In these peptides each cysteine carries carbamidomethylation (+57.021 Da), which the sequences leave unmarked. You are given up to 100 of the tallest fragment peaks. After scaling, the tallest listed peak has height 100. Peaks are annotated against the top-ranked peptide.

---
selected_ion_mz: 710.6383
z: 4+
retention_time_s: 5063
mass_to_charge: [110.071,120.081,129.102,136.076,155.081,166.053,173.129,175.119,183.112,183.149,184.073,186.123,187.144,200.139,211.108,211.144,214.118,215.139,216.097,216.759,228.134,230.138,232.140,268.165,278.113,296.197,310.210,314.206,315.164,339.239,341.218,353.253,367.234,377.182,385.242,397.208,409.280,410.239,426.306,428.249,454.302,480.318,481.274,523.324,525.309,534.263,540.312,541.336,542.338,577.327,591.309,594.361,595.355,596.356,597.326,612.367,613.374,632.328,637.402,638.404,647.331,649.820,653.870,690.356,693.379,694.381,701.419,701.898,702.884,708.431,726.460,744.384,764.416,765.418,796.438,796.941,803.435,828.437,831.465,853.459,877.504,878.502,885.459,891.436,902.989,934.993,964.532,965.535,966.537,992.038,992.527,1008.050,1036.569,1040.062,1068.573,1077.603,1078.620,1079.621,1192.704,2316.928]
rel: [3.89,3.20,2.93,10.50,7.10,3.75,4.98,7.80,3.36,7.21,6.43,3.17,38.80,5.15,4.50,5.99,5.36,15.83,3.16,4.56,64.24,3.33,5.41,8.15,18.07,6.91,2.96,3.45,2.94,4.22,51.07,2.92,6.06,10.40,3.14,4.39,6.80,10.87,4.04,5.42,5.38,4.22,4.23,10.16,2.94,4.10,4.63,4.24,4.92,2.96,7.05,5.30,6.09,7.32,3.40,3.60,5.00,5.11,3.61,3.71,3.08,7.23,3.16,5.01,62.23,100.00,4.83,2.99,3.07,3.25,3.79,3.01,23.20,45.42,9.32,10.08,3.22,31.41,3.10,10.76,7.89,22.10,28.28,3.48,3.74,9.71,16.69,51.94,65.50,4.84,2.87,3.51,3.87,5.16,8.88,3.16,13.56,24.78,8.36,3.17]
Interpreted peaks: 397.208 (y3 +SYK) | 534.263 (y4 +H) | 690.356 (y6 +GV) | 803.435 (y7 +I) | 828.437 (y15(2+)) | 885.459 (y16(2+) +N) | 934.993 (y17(2+) +V) | 1040.062 (y19(2+) +PL) | 1068.573 (y20(2+) +G) | 215.139 (b2 +TI) | 591.309 (b5 +YNV) | 129.102 (y1-18) | 796.438 (y15-64(2+)) | 853.459 (y16-64(2+)) | 902.989 (y17-64(2+)) | 1036.569 (y20-64(2+)) | 187.144 (a2) | 110.071 (imm. H) | 136.076 (imm. Y) | 796.941 (y15-64(2+) isotope)
Matches: {"TIYNVLGPLVNPARPQGM(ox)VIGVHSYK": "90%"}
PTMs: oxidation on M18
Mass error: +0.9 ppm
Share of listed intensity explained: 20%
Backbone bonds with an ion: 11 of 25
Source protein: Anthranilate phosphoribosyltransferase (A0A0F7SJ56)
Protein's organism: Phaffia rhodozyma
Observed mass: 2838.524 Da
Order not fixed by the main ion series: T1-I2, Y3-V5, P8-L9, P12-V19, G21-V22, S24-K26

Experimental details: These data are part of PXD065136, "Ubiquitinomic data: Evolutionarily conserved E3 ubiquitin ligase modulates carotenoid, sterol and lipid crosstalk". Biological source: Phaffia rhodozyma. Sample conditions: strain: CBS 6938; material: cells; time: 12 h culture; extract: K-ε-GG ubiquitin remnant peptide enrichment. Peptides were produced with trypsin as the protease. Spectra from Q Exactive HF-X, fragmentation method HCD.